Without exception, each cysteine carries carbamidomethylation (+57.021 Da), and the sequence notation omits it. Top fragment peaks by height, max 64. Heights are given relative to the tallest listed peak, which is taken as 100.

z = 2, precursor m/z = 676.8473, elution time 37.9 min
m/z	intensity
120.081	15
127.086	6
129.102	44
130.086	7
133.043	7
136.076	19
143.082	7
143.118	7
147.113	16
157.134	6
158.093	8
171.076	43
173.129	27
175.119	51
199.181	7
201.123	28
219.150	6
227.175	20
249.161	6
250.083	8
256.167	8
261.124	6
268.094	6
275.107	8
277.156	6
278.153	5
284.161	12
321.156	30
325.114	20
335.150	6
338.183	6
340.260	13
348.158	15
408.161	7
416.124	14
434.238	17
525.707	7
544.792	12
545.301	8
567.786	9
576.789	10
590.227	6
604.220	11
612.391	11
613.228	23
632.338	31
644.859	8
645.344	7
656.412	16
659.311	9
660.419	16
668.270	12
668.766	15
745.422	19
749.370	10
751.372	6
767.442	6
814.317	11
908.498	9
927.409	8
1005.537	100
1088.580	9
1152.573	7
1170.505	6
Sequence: TVM(ox)PYISTTPAR
Match probability: 99%
Next best: none
PTMs: oxidation on M3
Chemical formula: C59H97N15O19S
Calculated mass: 1351.6806 Da
Share of listed intensity explained: 40%
Bonds covered: 6 of 11
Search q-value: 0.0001
Source protein: Integrin beta (LOC127368572, A0A8P4KS23)
Taxon: Dicentrarchus labrax
Measured neutral mass: 1351.680 Da
Fragment ions:
* 175.119 = y1 +R
* 545.301 = y5
* 632.338 = y6 +S
* 745.422 = y7 +I
* 1005.537 = y9 +PY
* 1152.573 = y10 +M(ox)
* 576.789 = y10++
* 201.123 = b2 +TV
* 348.158 = b3 +M(ox)
* 158.093 = y1-NH3
* 1088.580 = y10-CH4SO
* 544.792 = y10-CH4SO++
* 567.786 = y10-H2O++
* 284.161 = b3-CH4SO
* 173.129 = a2
* 408.161 = internal-M(ox)PY
* 136.076 = immonium Y

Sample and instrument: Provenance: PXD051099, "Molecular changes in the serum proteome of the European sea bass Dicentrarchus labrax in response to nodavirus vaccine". Sampled organism(s): Dicentrarchus labrax. The study characterises the serum proteome of European sea bass by shotgun proteomics and compares serum from fish vaccinated against red-spotted grouper nervous necrosis nodavirus (RGNNV) with serum from unvaccinated fish. The sample: material: blood serum. Cleavage enzyme: trypsin. Source instrument: Orbitrap Exploris 480.